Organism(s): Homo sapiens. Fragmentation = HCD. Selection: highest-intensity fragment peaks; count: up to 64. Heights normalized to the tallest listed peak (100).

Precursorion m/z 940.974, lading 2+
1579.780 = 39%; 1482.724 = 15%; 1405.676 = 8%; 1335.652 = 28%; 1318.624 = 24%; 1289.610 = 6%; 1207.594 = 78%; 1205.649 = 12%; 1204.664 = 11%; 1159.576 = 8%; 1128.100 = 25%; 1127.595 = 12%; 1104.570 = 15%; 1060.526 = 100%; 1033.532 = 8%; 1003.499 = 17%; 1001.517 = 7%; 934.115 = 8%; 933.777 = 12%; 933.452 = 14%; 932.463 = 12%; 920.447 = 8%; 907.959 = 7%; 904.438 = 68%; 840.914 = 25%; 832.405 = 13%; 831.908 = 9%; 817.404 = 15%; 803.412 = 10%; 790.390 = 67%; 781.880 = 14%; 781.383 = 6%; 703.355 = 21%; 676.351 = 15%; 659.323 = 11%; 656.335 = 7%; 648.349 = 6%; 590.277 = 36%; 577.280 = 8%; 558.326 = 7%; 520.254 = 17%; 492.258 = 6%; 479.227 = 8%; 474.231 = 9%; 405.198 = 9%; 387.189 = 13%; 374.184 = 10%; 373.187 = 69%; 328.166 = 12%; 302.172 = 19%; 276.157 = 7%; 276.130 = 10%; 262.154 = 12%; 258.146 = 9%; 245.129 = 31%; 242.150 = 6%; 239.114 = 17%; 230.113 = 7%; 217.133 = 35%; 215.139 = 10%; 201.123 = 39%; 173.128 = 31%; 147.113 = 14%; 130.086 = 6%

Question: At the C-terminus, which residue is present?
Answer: K, that is, lysine.

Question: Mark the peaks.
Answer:
y1-NH3: 130.086
y1: 147.113
a2: 173.128
b2: 201.123
internal LT: 215.139
internal PF-CO: 217.133
internal PF: 245.129
y2-H2O: 258.146
y2: 276.157
b3: 302.172
internal PFQ: 373.187
y3-H2O: 387.189
y3: 405.198
internal TPFQ: 474.231
internal PFQF: 520.254
internal PFQFG: 577.280
y5: 590.277
b6-H2O: 656.335
y12-H2O(2+): 659.323
y6: 703.355
y14-H2O(2+): 781.383
y14-NH3(2+): 781.880
y14(2+): 790.390
b7-H2O: 803.412
y7: 817.404
y15-H2O(2+): 831.908
y15-NH3(2+): 832.405
y15(2+): 840.914
y8: 904.438
prec-NH3(2+): 932.463
y9: 1003.499
y10: 1060.526
y11: 1207.594
y12-NH3: 1318.624
y12: 1335.652
y13: 1482.724
y14: 1579.780

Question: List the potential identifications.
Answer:
1. SLTPFQFGVSNLGQEEK: 0.99